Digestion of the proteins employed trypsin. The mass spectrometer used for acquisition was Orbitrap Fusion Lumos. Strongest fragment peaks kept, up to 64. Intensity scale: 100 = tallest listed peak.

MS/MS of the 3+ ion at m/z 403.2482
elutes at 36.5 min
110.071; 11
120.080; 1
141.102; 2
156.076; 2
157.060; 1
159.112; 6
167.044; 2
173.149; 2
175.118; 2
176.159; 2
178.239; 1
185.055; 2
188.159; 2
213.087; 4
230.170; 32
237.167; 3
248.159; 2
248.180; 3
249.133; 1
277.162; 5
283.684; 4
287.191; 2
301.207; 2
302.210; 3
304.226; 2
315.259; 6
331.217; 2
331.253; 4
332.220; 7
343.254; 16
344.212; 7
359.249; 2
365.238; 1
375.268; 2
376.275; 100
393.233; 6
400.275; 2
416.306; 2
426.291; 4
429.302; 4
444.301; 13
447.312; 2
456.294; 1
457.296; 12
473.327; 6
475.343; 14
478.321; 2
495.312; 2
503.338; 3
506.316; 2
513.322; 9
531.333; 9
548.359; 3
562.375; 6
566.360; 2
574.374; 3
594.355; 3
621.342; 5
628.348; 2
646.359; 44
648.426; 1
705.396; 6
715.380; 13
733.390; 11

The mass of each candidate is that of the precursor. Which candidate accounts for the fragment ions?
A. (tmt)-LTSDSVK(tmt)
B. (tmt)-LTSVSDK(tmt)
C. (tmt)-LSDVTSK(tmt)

(tmt)-LTSDSVK(tmt), option A.

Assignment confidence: secure, 99%
Labelled peaks:
intact tag: 230.17
a1: 315.26
b1: 343.25
y1-NH3: 359.25
y1: 376.28
a2: 416.31
b2-H2O: 426.29
b2: 444.30
y2: 475.34
a3: 503.34
b3-H2O: 513.32
b3: 531.33
y3: 562.38
b4-H2O: 628.35
b4: 646.36
a5: 705.40
b5-H2O: 715.38
b5: 733.39